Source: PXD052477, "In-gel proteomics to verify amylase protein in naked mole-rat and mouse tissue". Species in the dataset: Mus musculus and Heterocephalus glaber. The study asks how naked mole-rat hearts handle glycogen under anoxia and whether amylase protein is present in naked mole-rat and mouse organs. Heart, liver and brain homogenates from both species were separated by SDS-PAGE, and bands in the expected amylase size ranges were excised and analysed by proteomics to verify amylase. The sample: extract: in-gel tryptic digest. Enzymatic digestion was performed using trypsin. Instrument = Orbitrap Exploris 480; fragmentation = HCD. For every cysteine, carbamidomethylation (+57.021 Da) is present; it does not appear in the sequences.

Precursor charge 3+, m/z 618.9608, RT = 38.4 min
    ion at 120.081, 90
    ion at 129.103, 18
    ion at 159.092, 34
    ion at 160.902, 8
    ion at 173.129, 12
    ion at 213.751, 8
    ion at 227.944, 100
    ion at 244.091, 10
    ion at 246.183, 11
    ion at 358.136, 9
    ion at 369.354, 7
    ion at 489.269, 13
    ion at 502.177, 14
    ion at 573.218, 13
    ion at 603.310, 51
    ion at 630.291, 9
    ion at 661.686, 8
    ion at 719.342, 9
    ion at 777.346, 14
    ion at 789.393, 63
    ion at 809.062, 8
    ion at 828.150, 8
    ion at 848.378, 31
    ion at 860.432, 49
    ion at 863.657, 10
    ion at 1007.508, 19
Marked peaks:
* 120.081 = Imm-F
* 789.393 = y6
* 603.310 = y5
* 860.432 = y7
* 159.092 = Imm-W
* 848.378 = b7
* 1007.508 = y8
* 129.103 = y1-18
* 777.346 = b6
* 502.177 = int NEEE
* 489.269 = y4
* 246.183 = y2
* 358.136 = int NNE
* 630.291 = b5-18
Best hit: FKNEEEAFAWNNEVK
Certainty: 0.99
PTMs: none | Molecular formula: C84H119N21O27 | Monoisotopic mass: 1853.8584 Da | Precursor mass error: +1.2 ppm | Share of listed intensity explained: 68% | Taxon: Heterocephalus glaber